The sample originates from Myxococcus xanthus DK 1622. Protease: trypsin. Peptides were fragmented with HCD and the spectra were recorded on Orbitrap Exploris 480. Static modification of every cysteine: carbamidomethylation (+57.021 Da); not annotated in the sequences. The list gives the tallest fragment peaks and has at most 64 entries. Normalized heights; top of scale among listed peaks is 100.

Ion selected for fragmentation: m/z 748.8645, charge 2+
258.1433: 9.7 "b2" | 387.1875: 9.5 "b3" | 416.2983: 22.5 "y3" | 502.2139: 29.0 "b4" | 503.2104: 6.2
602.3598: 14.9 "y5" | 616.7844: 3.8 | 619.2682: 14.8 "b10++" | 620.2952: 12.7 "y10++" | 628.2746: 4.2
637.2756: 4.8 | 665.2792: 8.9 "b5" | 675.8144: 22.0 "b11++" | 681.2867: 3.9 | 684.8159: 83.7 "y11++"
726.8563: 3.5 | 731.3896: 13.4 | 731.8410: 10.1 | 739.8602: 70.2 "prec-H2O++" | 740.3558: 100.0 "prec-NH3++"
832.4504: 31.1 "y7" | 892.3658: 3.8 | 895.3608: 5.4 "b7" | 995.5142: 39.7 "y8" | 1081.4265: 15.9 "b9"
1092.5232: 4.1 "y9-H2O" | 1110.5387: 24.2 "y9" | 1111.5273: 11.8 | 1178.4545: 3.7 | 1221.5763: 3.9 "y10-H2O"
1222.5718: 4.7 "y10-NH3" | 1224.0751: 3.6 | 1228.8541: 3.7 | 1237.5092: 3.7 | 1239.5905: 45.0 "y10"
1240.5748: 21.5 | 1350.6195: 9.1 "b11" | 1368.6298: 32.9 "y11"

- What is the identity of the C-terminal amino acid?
  Residue: lysine (K).

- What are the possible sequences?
  KEEDYTEADRLK, probability 0.99